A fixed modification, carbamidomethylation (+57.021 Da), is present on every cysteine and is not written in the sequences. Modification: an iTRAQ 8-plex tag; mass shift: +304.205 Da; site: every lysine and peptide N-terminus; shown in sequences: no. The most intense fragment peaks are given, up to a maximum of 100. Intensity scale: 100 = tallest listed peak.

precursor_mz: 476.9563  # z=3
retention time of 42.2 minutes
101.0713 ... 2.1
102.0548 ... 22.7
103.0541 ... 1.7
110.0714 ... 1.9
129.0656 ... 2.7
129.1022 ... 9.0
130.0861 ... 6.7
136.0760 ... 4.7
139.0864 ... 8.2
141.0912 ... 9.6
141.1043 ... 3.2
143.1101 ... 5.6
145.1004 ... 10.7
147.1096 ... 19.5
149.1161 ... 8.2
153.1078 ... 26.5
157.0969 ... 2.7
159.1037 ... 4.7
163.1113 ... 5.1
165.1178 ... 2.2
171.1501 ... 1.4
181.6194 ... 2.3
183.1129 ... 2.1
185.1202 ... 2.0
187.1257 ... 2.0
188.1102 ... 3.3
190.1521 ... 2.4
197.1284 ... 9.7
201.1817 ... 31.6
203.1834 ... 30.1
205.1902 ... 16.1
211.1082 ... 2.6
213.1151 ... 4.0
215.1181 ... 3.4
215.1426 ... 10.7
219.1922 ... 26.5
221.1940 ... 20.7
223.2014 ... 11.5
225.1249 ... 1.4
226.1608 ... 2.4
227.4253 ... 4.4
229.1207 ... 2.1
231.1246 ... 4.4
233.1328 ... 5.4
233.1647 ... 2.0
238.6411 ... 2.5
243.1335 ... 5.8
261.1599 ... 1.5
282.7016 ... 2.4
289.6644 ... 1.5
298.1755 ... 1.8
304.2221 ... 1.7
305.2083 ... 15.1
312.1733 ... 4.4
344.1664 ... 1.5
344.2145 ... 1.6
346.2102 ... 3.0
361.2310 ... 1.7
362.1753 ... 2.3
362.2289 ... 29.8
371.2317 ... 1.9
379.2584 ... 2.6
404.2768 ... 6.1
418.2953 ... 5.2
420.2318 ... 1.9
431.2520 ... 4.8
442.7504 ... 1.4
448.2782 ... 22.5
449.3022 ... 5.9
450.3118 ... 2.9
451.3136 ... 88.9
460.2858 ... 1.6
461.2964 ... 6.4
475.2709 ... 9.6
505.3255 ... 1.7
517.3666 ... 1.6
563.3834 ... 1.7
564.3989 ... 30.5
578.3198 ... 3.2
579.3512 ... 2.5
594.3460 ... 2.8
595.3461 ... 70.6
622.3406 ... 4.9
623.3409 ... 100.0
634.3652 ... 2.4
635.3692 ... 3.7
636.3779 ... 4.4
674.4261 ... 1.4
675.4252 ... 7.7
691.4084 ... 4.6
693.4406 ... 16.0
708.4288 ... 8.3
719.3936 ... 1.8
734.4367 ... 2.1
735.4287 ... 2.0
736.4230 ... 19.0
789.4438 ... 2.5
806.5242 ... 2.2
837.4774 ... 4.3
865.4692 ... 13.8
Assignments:
ion	m/z
immonium E	102.0548
y1(2+)	226.1608
int FL-CO	233.1647
int LE	243.1335
int FL	261.1599
y2(2+)	282.7016
intact tag	305.2083
b1	362.2289
a2	448.2782
y1	451.3136
y2	564.3989
a3	595.3461
b3	623.3409
y3-H2O	675.4252
y3	693.4406
a4	708.4288
b4-NH3	719.3936
b4	736.4230
y4	806.5242
b5	865.4692
Top candidate: GNFLEIK
ID confidence: 98%
Modifications: only the fixed ones
Chemical formula: C52[13C]14H109N15[15N]2O17
Monoisotopic mass: 1427.8598 Da
Precursor error: -8.9 ppm
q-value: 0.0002
Neutral mass: 1427.847 Da

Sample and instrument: Biological source: Capra hircus. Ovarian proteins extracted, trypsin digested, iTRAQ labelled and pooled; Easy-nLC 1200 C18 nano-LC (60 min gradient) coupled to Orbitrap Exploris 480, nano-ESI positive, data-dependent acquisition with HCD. Sample conditions: strain: Anhui white goat; material: ovary; itraq mix: prepubertal and pubertal ovaries. Protease: trypsin.